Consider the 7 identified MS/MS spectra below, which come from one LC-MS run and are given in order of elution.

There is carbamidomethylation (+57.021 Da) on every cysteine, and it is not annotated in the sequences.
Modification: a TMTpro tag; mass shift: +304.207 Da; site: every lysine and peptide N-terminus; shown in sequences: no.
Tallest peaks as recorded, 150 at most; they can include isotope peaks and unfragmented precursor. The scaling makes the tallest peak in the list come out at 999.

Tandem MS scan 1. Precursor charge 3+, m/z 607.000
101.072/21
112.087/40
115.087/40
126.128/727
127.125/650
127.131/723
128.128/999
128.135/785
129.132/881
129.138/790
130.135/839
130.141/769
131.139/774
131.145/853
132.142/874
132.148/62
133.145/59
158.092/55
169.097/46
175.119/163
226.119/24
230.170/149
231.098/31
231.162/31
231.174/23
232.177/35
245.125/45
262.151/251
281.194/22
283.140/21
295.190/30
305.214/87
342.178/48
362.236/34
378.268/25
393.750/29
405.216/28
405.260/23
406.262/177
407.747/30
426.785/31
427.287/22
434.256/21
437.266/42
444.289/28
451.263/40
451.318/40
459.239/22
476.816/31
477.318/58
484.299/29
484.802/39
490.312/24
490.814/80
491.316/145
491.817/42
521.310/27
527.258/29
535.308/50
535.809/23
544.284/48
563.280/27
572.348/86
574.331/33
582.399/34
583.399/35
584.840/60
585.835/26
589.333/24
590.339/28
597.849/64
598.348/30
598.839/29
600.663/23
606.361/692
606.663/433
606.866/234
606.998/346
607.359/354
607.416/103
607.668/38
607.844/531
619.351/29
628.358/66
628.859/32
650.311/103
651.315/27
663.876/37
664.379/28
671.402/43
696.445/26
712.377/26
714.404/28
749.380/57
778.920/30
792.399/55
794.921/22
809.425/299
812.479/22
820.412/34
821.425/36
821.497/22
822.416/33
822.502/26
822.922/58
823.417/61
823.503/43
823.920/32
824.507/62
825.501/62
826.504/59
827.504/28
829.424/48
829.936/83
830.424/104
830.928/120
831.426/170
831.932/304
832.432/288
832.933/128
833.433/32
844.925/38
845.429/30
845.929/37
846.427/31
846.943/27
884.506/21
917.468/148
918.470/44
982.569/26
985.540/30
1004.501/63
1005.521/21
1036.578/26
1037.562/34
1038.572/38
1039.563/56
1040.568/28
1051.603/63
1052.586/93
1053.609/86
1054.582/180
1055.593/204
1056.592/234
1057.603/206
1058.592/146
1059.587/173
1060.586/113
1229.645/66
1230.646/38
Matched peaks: y1 +R = 175.12 | y2 +S = 262.15 | y5 +ATE = 563.28 | y6 +S = 650.31 | y7 +V = 749.38 | y8 +A = 820.41 | y9 +P = 917.47 | y9 2+ = 459.24 | y10 +S = 1004.50 | b1 2+ +R = 231.16 | b2 2+ +Q = 295.19 | b4 2+ +PQ = 407.75 | b5 2+ +S = 451.26 | b7 2+ +PA = 535.31 | b8 2+ +V = 584.84 | b9 2+ +S = 628.36 | b10 2+ +A = 663.88 | b11 2+ +T = 714.40 | b12 2+ +E = 778.92 | y1-NH3 = 158.09 | y2-NH3 = 245.13 | b2-NH3 = 572.35 | b7-H2O = 1051.60 | b7-NH3 = 1052.59 | b9-H2O 2+ = 619.35 | prec-H2O 3+ = 600.66 | prec 3+ = 606.66 | imm(Q) = 101.07 | imm(R-NH3) = 112.09 | cleaved tag = 305.21 | reporter ion = 126.13 | reporter ion = 127.13 | reporter ion = 127.13 | reporter ion = 128.13 | reporter ion = 128.14 | reporter ion = 129.13 | reporter ion = 129.14 | reporter ion = 130.14 | reporter ion = 130.14 | reporter ion = 131.14 | reporter ion = 131.15 | reporter ion = 132.14 | reporter ion = 132.15 | reporter ion = 133.15 | b7 2+ 13C = 535.81 | prec 3+ 13C = 607.00 | b9 2+ 13C = 628.86 | y6 13C = 651.32 | b10 2+ 13C = 664.38 | y9 13C = 918.47
Sequence: RQPQSPAVSATESR at M+1, high

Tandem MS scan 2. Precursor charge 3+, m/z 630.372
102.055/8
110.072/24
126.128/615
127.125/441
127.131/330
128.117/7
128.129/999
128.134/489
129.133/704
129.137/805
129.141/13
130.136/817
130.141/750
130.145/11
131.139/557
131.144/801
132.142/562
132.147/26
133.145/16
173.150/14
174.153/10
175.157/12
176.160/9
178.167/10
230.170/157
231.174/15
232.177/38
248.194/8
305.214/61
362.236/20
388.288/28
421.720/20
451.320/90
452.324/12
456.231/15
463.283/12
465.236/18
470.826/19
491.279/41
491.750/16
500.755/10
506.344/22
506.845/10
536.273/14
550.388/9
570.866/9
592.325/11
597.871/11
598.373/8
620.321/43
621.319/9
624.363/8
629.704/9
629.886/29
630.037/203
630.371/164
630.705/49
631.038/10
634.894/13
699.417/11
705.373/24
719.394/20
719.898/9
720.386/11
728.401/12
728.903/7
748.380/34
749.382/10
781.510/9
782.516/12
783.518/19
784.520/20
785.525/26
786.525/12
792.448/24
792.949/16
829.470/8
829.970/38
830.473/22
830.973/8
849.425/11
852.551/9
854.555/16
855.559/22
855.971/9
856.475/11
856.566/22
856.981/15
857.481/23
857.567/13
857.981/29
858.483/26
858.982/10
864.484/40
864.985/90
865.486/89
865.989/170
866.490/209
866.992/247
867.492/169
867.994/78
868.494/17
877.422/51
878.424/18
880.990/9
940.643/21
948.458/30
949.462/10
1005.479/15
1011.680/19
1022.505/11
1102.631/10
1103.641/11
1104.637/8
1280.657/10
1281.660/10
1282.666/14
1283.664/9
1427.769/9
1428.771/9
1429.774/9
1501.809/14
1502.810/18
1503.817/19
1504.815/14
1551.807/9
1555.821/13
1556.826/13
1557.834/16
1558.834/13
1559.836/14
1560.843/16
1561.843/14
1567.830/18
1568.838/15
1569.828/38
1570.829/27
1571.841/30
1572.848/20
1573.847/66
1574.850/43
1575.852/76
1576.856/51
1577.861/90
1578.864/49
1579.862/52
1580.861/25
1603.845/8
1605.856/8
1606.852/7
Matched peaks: y1 +K = 451.32 | y3 +GK = 940.64 | y3 2+ = 470.83 | y4 +A = 1011.68 | y4 2+ = 506.34 | y5 2+ +E = 570.87 | y6 2+ +Q = 634.89 | y7 2+ +E = 699.42 | b1 +G = 362.24 | b2 +E = 491.28 | b3 +E = 620.32 | b4 +Q = 748.38 | b5 +E = 877.42 | b6 +A = 948.46 | b7 +G = 1005.48 | b8 2+ +K = 719.39 | a2 = 463.28 | a3 = 592.33 | a4 = 720.39 | a5 = 849.43 | prec-NH3 3+ = 624.36 | prec 3+ = 630.04 | imm(E) = 102.06 | cleaved tag = 305.21 | reporter ion = 126.13 | reporter ion = 127.13 | reporter ion = 127.13 | reporter ion = 128.13 | reporter ion = 128.13 | reporter ion = 129.13 | reporter ion = 129.14 | reporter ion = 129.14 | reporter ion = 130.14 | reporter ion = 130.14 | reporter ion = 130.15 | reporter ion = 131.14 | reporter ion = 131.14 | reporter ion = 132.14 | reporter ion = 132.15 | reporter ion = 133.15 | y1 13C = 452.32 | y4 2+ 13C = 506.85 | b3 13C = 621.32 | prec 3+ 13C = 630.37 | prec 3+ 13C2 = 630.71 | prec 3+ 13C3 = 631.04 | b8 2+ 13C = 719.90 | b4 13C = 749.38 | b5 13C = 878.42 | b6 13C = 949.46
Sequence: GEEQEAGKK at M+1, high

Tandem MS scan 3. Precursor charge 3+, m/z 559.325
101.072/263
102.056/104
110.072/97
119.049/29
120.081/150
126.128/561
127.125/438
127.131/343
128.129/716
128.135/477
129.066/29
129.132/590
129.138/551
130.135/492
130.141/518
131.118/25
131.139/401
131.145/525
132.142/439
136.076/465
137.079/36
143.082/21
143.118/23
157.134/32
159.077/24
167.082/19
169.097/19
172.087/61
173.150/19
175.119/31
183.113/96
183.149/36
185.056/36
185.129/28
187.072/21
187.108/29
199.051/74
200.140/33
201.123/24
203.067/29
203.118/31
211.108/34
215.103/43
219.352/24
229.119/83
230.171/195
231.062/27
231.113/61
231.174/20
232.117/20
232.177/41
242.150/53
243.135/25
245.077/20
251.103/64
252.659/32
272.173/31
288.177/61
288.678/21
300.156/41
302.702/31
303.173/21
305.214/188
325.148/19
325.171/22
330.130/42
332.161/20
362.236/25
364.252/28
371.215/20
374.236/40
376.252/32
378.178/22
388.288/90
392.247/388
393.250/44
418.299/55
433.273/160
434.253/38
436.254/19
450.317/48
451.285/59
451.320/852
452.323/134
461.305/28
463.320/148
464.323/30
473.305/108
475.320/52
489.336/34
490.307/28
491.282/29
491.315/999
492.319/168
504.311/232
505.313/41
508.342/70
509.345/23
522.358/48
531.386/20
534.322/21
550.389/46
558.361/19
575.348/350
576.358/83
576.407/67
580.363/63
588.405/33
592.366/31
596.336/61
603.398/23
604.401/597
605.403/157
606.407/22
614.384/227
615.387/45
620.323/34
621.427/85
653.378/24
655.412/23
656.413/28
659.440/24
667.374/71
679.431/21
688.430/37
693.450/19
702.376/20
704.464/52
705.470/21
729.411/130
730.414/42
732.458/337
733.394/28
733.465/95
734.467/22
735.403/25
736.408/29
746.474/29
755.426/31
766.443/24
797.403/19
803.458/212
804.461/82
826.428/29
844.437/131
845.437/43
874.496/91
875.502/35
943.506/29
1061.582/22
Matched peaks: y1 +K = 451.32 | y2 +Y = 614.38 | y3 +D = 729.41 | y4 +D = 844.44 | y5 +V = 943.51 | b1 +S = 392.25 | b2 +V = 491.32 | b3 +L = 604.40 | b4 +Q = 732.46 | b7 +VDD = 1061.58 | y4-H2O = 826.43 | b2-H2O = 473.31 | a1 = 364.25 | a2 = 463.32 | a3 = 576.41 | a4 = 704.46 | internal-VD-CO = 187.11 | internal-DD-CO = 203.07 | internal-VD = 215.10 | internal-DD = 231.06 | internal-LQ = 242.15 | internal-VDD = 330.13 | imm(Q) = 101.07 | imm(Y) = 136.08 | cleaved tag = 305.21 | reporter ion = 126.13 | reporter ion = 127.13 | reporter ion = 127.13 | reporter ion = 128.13 | reporter ion = 128.14 | reporter ion = 129.13 | reporter ion = 129.14 | reporter ion = 130.14 | reporter ion = 130.14 | reporter ion = 131.14 | reporter ion = 131.15 | reporter ion = 132.14 | imm(Y) 13C = 137.08 | b1 13C = 393.25 | y1 13C = 452.32 | a2 13C = 464.32 | b2 13C = 492.32 | b3 13C = 605.40 | b3 13C2 = 606.41 | y2 13C = 615.39 | a4 13C = 705.47 | y3 13C = 730.41 | b4 13C = 733.47 | b4 13C2 = 734.47 | y4 13C = 845.44
Sequence: SVLQVDDYK at M+1, high

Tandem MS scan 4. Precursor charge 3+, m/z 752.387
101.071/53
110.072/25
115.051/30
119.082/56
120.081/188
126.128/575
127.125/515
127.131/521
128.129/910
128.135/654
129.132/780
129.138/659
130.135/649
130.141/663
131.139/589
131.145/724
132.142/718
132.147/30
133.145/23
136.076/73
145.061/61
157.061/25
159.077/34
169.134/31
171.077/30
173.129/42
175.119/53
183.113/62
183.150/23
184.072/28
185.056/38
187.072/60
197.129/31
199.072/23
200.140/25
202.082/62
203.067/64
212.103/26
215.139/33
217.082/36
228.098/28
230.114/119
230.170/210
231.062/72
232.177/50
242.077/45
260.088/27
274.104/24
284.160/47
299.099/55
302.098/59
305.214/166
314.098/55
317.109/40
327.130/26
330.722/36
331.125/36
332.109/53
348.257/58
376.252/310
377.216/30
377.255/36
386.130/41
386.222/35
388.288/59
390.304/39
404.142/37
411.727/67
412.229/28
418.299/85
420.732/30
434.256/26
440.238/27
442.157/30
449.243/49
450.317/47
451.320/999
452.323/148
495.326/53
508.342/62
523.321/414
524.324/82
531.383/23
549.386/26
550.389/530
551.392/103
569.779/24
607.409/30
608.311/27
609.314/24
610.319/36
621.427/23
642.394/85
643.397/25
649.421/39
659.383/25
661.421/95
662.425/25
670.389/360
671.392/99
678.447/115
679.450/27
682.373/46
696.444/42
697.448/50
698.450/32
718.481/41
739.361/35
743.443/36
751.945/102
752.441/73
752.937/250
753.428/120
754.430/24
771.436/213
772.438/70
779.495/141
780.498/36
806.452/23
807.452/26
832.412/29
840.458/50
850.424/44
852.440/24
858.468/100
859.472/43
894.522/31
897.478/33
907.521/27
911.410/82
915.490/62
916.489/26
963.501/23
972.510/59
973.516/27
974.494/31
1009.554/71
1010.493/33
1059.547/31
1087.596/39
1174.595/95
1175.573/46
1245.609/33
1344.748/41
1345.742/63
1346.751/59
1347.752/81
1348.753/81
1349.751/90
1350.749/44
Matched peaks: y1 +K = 451.32 | y2 +V = 550.39 | y3 +Q = 678.45 | y4 +T = 779.50 | y5 +D = 894.52 | y6 +N[+0.9840] = 1009.55 | b1 +A = 376.25 | b2 +F = 523.32 | b3 +F = 670.39 | b4 +T = 771.44 | b5 +S = 858.47 | b6 +G = 915.49 | b7 +G = 972.51 | b8 +S = 1059.55 | b10 +DA = 1245.61 | y3-NH3 = 661.42 | b5-H2O = 840.46 | b6-H2O = 897.48 | a1 = 348.26 | a2 = 495.33 | a3 = 642.39 | a4 = 743.44 | internal-GG = 115.05 | internal-SG = 145.06 | internal-DA-CO = 159.08 | internal-SGG-H2O = 184.07 | internal-SD-H2O = 185.06 | internal-DA = 187.07 | internal-DT-H2O = 199.07 | internal-SGG = 202.08 | internal-SD = 203.07 | internal-TQ-H2O = 212.10 | internal-DT = 217.08 | internal-TQ = 230.11 | internal-N[+0.9840]D = 231.06 | internal-GSD-H2O = 242.08 | internal-GSD = 260.09 | internal-SDA = 274.10 | internal-DAN[+0.9840] = 302.10 | internal-N[+0.9840]DT-H2O = 314.10 | internal-GGSD = 317.11 | internal-GSDA = 331.13 | internal-N[+0.9840]DT = 332.11 | imm(Q) = 101.07 | imm(F) = 120.08 | cleaved tag = 305.21 | reporter ion = 126.13 | reporter ion = 127.13 | reporter ion = 127.13 | reporter ion = 128.13 | reporter ion = 128.14 | reporter ion = 129.13 | reporter ion = 129.14 | reporter ion = 130.14 | reporter ion = 130.14 | reporter ion = 131.14 | reporter ion = 131.15 | reporter ion = 132.14 | reporter ion = 132.15 | reporter ion = 133.15 | b1 13C = 377.26 | y1 13C = 452.32 | b2 13C = 524.32 | y2 13C = 551.39 | a3 13C = 643.40 | y3-NH3 13C = 662.43 | b3 13C = 671.39 | y3 13C = 679.45 | b4 13C = 772.44 | y4 13C = 780.50 | b5 13C = 859.47 | b6 13C = 916.49 | b7 13C = 973.52
Sequence: AFFTSGGSDAN[+0.9840]DTQVK at M+1, fairly high

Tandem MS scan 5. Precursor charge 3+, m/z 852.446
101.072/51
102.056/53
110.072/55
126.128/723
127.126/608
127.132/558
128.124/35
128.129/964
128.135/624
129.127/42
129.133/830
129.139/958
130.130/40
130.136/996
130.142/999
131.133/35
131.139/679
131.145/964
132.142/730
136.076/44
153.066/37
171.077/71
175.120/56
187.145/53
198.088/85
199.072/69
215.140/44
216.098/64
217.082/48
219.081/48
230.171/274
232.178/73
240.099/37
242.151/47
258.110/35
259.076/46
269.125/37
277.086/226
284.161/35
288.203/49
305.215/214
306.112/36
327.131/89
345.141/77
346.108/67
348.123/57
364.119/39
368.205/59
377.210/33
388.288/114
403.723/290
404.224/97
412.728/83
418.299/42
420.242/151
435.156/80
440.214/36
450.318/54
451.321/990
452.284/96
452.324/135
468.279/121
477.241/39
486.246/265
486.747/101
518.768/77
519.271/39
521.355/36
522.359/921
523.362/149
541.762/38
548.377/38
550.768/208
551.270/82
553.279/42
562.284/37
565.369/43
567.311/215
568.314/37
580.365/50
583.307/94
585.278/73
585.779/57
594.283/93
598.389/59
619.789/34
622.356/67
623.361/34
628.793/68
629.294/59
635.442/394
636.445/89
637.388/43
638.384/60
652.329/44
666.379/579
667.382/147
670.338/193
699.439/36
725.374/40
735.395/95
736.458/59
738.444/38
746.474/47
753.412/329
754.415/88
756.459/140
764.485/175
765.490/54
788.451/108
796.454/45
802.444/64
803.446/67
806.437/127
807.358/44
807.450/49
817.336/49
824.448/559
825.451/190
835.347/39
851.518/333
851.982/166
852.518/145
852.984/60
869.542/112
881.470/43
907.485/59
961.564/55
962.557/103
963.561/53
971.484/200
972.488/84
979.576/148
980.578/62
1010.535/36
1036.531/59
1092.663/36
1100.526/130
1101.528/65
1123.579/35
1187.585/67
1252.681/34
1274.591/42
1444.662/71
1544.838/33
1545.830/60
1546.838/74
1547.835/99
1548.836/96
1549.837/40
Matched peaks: y1 +K = 451.32 | y2 +A = 522.36 | y3 +I = 635.44 | y4 +E = 764.49 | y6 +QS = 979.58 | y7 +I = 1092.66 | b1 +D = 420.24 | b2 +F = 567.31 | b3 +V = 666.38 | b4 +S = 753.41 | b5 +A = 824.45 | b6 +M[+15.9949] = 971.48 | b7 +E = 1100.53 | b9 +SS = 1274.59 | y4-H2O = 746.47 | y6-H2O = 961.56 | y6-NH3 = 962.56 | b4-H2O = 735.40 | b5-H2O = 806.44 | b6-CH4SO = 907.49 | b7-CH4SO = 1036.53 | b11-H2O = 1444.66 | a3 = 638.38 | a5 = 796.45 | internal-TI-CO = 187.15 | internal-QS-H2O = 198.09 | internal-ES-H2O = 199.07 | internal-TI = 215.14 | internal-QS = 216.10 | internal-ES = 217.08 | internal-AM[+15.9949] = 219.08 | internal-IQ = 242.15 | internal-M[+15.9949]E-H2O = 259.08 | internal-M[+15.9949]E = 277.09 | internal-SAM[+15.9949] = 306.11 | internal-QSE-H2O = 327.13 | internal-QSE = 345.14 | internal-M[+15.9949]ES-H2O = 346.11 | internal-AM[+15.9949]E = 348.12 | internal-M[+15.9949]ES = 364.12 | internal-SAM[+15.9949]E = 435.16 | imm(Q) = 101.07 | imm(E) = 102.06 | cleaved tag = 305.22 | reporter ion = 126.13 | reporter ion = 127.13 | reporter ion = 127.13 | reporter ion = 128.12 | reporter ion = 128.13 | reporter ion = 128.14 | reporter ion = 129.13 | reporter ion = 129.13 | reporter ion = 129.14 | reporter ion = 130.13 | reporter ion = 130.14 | reporter ion = 130.14 | reporter ion = 131.13 | reporter ion = 131.14 | reporter ion = 131.15 | reporter ion = 132.14 | y1 13C = 452.32 | y2 13C = 523.36 | b2 13C = 568.31 | y3 13C = 636.45 | b3 13C = 667.38 | b4 13C = 754.42 | y4 13C = 765.49 | b5 13C = 825.45 | y6-NH3 13C = 963.56 | b6 13C = 972.49 | y6 13C = 980.58 | b7 13C = 1101.53
Sequence: DFVSAM[+15.9949]ESSSTIQSEIAK at M+1, high

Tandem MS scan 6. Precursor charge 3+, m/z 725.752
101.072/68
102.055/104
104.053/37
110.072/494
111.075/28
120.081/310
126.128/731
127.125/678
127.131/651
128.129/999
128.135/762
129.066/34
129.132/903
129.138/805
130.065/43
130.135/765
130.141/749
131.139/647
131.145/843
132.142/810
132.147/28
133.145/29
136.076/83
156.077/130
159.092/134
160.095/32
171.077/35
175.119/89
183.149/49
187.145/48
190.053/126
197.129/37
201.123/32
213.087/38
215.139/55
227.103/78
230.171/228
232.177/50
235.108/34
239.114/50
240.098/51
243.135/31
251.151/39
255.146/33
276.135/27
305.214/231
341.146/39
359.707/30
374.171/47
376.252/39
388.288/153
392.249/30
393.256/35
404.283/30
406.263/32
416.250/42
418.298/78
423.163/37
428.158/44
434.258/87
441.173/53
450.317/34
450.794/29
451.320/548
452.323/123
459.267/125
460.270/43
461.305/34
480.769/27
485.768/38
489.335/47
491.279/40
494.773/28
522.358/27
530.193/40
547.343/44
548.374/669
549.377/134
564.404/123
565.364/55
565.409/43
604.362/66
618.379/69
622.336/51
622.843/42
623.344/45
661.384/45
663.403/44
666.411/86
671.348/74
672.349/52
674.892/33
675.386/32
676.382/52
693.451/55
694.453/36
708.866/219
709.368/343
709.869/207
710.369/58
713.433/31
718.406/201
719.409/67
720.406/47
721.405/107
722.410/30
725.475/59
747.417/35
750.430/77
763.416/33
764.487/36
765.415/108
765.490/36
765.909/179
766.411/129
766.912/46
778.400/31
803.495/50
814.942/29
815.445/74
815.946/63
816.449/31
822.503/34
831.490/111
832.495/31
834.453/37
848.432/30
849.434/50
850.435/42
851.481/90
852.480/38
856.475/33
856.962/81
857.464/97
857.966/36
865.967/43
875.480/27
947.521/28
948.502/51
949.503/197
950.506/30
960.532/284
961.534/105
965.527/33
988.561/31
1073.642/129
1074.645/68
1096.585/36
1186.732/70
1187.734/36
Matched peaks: y1 +K = 451.32 | y2 +P = 548.37 | y3 +D = 663.40 | y4 +S = 750.43 | y5 +T = 851.48 | y6 2+ +H = 494.77 | b1 +E = 434.26 | b2 +G = 491.28 | b3 +L = 604.36 | b4 +G = 661.38 | b5 +G = 718.41 | b6 +L = 831.49 | b7 +E = 960.53 | y5-NH3 = 834.45 | y6-H2O 2+ = 485.77 | b12-H2O 2+ = 747.42 | a1 = 406.26 | a6 = 803.50 | internal-HTSD = 441.17 | imm(E) = 102.06 | imm(H) = 110.07 | cleaved tag = 305.21 | reporter ion = 126.13 | reporter ion = 127.13 | reporter ion = 127.13 | reporter ion = 128.13 | reporter ion = 128.14 | reporter ion = 129.13 | reporter ion = 129.14 | reporter ion = 130.14 | reporter ion = 130.14 | reporter ion = 131.14 | reporter ion = 131.15 | reporter ion = 132.14 | reporter ion = 132.15 | reporter ion = 133.15 | imm(H) 13C = 111.08 | y1 13C = 452.32 | y2 13C = 549.38 | b5 13C = 719.41 | b5 13C2 = 720.41 | b6 13C = 832.50 | y5 13C = 852.48 | b7 13C = 961.53
Sequence: EGLGGLELLHTSDPK at M+1, high

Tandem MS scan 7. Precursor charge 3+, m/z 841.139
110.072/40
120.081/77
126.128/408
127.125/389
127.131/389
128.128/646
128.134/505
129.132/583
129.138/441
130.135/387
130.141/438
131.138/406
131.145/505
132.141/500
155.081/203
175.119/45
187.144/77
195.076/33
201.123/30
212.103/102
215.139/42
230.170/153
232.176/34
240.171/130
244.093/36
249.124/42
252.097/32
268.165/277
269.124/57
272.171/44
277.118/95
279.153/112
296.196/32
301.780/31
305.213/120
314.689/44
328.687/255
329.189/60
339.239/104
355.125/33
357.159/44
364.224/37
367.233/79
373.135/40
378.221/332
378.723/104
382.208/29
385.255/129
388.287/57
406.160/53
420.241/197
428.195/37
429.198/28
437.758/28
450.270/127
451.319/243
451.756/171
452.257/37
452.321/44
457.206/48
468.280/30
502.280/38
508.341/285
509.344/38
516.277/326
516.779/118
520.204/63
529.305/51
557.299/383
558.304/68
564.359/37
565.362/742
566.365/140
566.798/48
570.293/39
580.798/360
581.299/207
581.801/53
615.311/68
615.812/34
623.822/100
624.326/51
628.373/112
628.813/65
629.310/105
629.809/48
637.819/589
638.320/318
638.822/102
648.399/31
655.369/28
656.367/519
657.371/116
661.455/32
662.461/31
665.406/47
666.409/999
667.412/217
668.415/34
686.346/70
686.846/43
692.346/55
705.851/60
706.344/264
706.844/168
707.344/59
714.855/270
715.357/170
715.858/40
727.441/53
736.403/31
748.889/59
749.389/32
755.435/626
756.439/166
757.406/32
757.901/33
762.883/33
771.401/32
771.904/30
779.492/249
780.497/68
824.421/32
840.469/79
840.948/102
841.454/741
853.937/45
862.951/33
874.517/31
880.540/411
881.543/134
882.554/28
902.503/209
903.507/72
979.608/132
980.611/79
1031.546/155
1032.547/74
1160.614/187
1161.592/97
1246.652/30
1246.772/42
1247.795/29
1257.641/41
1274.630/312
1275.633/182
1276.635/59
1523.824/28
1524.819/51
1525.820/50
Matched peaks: y1 +K = 451.32 | y2 +G = 508.34 | y3 +G = 565.36 | y4 +T = 666.41 | y5 +I = 779.49 | y6 +T = 880.54 | y7 +V = 979.61 | y10 +PGL = 1246.77 | y16 3+ = 655.37 | b1 +D = 420.24 | b2 +H = 557.30 | b2 2+ = 279.15 | b3 +V = 656.37 | b3 2+ = 328.69 | b4 +V = 755.44 | b4 2+ = 378.22 | b5 +F = 902.50 | b5 2+ = 451.76 | b6 +E = 1031.55 | b6 2+ = 516.28 | b7 2+ +E = 580.80 | b8 +N = 1274.63 | b8 2+ = 637.82 | b9 2+ +P = 686.35 | b10 2+ +G = 714.86 | b11 2+ +L = 771.40 | y4-H2O = 648.40 | b8-H2O 2+ = 628.81 | b8-NH3 2+ = 629.31 | b10-H2O 2+ = 705.85 | b10-NH3 2+ = 706.34 | b11-NH3 2+ = 762.88 | b13-NH3 2+ = 862.95 | a2 = 529.31 | a3 = 628.37 | a4 = 727.44 | internal-PG = 155.08 | internal-TI-CO = 187.14 | internal-VT = 201.12 | internal-NP = 212.10 | internal-TI = 215.14 | internal-EN = 244.09 | internal-FE-CO = 249.12 | internal-PGL = 268.17 | internal-NPG = 269.12 | internal-FE = 277.12 | internal-EEN-H2O = 355.13 | internal-PGLV = 367.23 | internal-EEN = 373.14 | internal-NPGL = 382.21 | internal-FEE = 406.16 | internal-PGLVT = 468.28 | internal-FEEN = 520.20 | imm(H) = 110.07 | imm(F) = 120.08 | cleaved tag = 305.21 | reporter ion = 126.13 | reporter ion = 127.13 | reporter ion = 127.13 | reporter ion = 128.13 | reporter ion = 128.13 | reporter ion = 129.13 | reporter ion = 129.14 | reporter ion = 130.14 | reporter ion = 130.14 | reporter ion = 131.14 | reporter ion = 131.15 | reporter ion = 132.14 | b3 2+ 13C = 329.19 | b4 2+ 13C = 378.72 | b5 2+ 13C = 452.26 | y1 13C = 452.32 | y2 13C = 509.34 | b6 2+ 13C = 516.78 | b2 13C = 558.30 | y3 13C = 566.37 | b7 2+ 13C = 581.30 | b7 2+ 13C2 = 581.80 | b8-NH3 2+ 13C = 629.81 | b8 2+ 13C = 638.32 | b8 2+ 13C2 = 638.82 | b3 13C = 657.37 | y4 13C = 667.41 | y4 13C2 = 668.42 | b9 2+ 13C = 686.85 | b10-NH3 2+ 13C = 706.84 | b10-NH3 2+ 13C2 = 707.34 | b10 2+ 13C = 715.36 | b10 2+ 13C2 = 715.86 | b4 13C = 756.44 | b11 2+ 13C = 771.90 | y5 13C = 780.50 | y6 13C = 881.54 | y6 13C2 = 882.55 | b5 13C = 903.51 | y7 13C = 980.61 | b6 13C = 1032.55 | b8 13C = 1275.63 | b8 13C2 = 1276.64
Sequence: DHVVFEENPGLVTITGGK at M+1, high

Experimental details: The sample analysed here came from Arabidopsis thaliana. Experimental condition: material: seedlings; medium: MS solid medium. Enzyme: trypsin. Mass spectrometer: Q Exactive HF. Fragmentation method: HCD.